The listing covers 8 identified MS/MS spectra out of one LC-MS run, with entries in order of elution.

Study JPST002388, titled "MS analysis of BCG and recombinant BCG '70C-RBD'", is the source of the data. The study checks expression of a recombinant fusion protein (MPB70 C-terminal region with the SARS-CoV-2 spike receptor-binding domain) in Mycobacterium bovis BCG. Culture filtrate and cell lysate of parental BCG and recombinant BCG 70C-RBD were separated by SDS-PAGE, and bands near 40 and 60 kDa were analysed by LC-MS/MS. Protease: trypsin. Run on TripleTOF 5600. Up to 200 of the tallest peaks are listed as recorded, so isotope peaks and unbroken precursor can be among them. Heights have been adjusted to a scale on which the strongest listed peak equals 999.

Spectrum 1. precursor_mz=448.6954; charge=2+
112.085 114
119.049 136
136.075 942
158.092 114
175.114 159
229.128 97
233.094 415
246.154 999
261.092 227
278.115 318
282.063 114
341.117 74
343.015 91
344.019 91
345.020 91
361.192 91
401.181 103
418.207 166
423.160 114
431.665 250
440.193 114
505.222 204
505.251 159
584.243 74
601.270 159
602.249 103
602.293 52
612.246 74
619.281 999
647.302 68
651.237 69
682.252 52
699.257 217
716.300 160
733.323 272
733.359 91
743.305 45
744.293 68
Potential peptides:
- YNNSGDAR [very strong]
Chemical formula: C35H53N13O15 | Bond coverage: 7 of 7 | Residues whose order the peaks leave open: none
Matched peaks:
175.114,y1
246.154,y2
361.192,y3
418.207,y4
505.222,y5
619.281,y6
733.323,y7
278.115,b2
651.237,b6
158.092,y1-NH3
229.128,y2-NH3
401.181,y4-NH3
601.270,y6-H2O
602.249,y6-NH3
716.300,y7-NH3
261.092,b2-NH3
440.193,precursor-NH3++
112.085,R-NH3 immonium
136.075,Y immonium

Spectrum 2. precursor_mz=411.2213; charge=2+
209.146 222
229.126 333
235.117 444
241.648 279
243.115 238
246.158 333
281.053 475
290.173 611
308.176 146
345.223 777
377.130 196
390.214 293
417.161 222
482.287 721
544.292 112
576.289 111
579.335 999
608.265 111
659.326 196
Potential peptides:
- AGNPHVAR [very strong]
Chemical formula: C34H56N14O10 | Bond coverage: 4 of 7 | Residues whose order the peaks leave open: A1-N3, A7-R8
Matched peaks:
246.158,y2
345.223,y3
482.287,y4
241.648,y4++
579.335,y5
290.173,y5++
243.115,b3
576.289,b6
229.126,y2-NH3
235.117,internal PH
308.176,internal HVA

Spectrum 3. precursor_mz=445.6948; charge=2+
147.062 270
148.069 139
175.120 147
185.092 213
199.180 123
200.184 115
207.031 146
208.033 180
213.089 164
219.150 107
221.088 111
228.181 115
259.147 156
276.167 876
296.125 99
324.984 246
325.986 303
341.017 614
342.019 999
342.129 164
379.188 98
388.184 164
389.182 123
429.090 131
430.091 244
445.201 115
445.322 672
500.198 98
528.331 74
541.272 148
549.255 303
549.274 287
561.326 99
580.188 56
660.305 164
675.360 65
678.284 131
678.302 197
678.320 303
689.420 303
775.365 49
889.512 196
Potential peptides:
- DPEGTDTR [very strong]
Chemical formula: C34H55N11O17 | Bond coverage: 6 of 7 | Residues whose order the peaks leave open: G4-T5
Matched peaks:
175.120,y1
276.167,y2
549.255,y5
678.302,y6
775.365,y7
388.184,y7++
213.089,b2
342.129,b3
500.198,b5
259.147,y2-NH3
660.305,y6-H2O
379.188,y7-H2O++
185.092,a2

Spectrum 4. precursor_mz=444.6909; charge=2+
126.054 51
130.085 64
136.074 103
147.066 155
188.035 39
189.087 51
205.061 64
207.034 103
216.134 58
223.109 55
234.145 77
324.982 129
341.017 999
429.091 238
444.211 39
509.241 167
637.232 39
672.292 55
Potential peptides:
- ESYGM(ox)ASK [strong]
Chemical formula: C36H57N9O15S | Bond coverage: 3 of 7 | Residues whose order the peaks leave open: E1-S2, G4-A6, S7-K8
Matched peaks:
234.145,y2
509.241,y5
672.292,y6
130.085,y1-NH3
216.134,y2-H2O
637.232,b6-H2O
189.087,a2
136.074,Y immonium

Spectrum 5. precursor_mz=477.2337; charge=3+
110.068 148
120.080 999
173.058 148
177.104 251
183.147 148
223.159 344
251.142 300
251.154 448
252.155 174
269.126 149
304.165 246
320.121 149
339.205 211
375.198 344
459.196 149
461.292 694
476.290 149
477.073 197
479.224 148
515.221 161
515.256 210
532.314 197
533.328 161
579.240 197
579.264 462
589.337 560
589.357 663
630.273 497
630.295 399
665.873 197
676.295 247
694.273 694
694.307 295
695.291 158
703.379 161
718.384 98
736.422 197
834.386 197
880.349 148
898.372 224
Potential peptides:
- HLPLAGFDGM(ox)AER [very strong]
Chemical formula: C62H96N18O19S | Bond coverage: 8 of 12 | Residues whose order the peaks leave open: H1-L2, P3-L4, G9-M10, E12-R13
Matched peaks:
304.165,y2
375.198,y3
579.264,y5
694.273,y6
898.372,y8
251.154,b2
461.292,b4
532.314,b5
589.337,b6
736.422,b7
515.256,y5-CH4SO
630.295,y6-CH4SO
676.295,y6-H2O
834.386,y8-CH4SO
880.349,y8-H2O
718.384,b7-H2O
110.068,a1
223.159,a2
173.058,internal DG
320.121,internal GFD
339.205,internal PLAG
120.080,F immonium
252.155,b2 isotope

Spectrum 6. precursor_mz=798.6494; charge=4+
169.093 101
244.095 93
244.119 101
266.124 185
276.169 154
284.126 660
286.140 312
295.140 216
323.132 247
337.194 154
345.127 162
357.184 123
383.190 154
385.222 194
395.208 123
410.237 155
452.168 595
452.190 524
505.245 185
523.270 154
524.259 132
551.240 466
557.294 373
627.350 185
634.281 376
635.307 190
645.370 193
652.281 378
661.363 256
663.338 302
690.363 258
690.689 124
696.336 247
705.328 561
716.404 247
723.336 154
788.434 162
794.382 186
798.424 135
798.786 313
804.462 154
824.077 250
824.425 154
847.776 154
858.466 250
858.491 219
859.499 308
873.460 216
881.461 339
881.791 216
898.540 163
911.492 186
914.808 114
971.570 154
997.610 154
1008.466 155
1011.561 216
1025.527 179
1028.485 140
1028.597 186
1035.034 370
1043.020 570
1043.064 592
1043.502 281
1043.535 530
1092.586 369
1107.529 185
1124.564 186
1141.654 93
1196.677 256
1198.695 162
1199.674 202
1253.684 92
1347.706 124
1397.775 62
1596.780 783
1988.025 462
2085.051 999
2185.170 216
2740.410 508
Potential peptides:
- (pyro)-QGPGEVTAGDIVPPAGVTVHNPGM(ox)HIATLNDK [strong]
Chemical formula: C138H219N39O46S | Bond coverage: 11 of 31 | Residues whose order the peaks leave open: Q1-P3, G9-I11, P14-M24, H25-I26, A27-K32
Matched peaks:
661.363,y6
911.492,y8
1988.025,y19
663.338,y19+++
2085.051,y20
1043.020,y20++
1092.586,y21++
2740.410,y27
266.124,b3
323.132,b4
452.168,b5
551.240,b6
652.281,b7
723.336,b8
1008.466,b11
1107.529,b12
244.119,y2-H2O
873.460,y16-NH3++
634.281,b7-H2O
705.328,b8-H2O
295.140,a4
794.382,precursor-NH3++++
244.095,internal AGD
284.126,internal PGE
286.140,internal GEV
383.190,internal PGEV
1043.535,y20++ isotope

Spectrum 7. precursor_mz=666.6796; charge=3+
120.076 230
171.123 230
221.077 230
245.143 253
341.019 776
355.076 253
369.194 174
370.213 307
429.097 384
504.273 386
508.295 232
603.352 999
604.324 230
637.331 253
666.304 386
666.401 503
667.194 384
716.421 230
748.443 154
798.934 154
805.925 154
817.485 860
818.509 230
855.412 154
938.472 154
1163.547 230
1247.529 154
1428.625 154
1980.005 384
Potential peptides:
- VAAQAFSSFNSATLVTVER [strong]
Chemical formula: C88H140N24O29 | Bond coverage: 5 of 18 | Residues whose order the peaks leave open: V1-Q4, A5-A12, T16-R19
Matched peaks:
504.273,y4
603.352,y5
716.421,y6
817.485,y7
370.213,b4
805.925,y15-H2O++
1163.547,b12-H2O

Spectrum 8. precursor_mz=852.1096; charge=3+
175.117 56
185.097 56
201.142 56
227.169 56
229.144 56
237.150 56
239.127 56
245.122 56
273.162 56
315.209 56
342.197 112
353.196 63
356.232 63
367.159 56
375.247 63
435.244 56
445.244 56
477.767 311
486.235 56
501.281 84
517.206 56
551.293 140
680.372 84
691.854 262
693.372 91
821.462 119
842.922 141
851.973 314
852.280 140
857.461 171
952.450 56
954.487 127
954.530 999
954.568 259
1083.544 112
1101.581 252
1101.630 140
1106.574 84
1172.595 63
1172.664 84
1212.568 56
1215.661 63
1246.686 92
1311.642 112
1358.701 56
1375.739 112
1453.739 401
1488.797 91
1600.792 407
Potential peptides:
- VPLEEPM(ox)SALLDAAFPPASVTGTPK [strong]
Chemical formula: C115H184N26O37S | Bond coverage: 7 of 24 | Residues whose order the peaks leave open: V1-L10, P17-K25
Matched peaks:
857.461,y9
954.530,y10
477.767,y10++
1101.581,y11
551.293,y11++
1172.664,y12
1358.701,y14
1083.544,b10
1311.642,b12
1453.739,b14
1600.792,b15
952.450,b9-H2O
342.197,internal LLD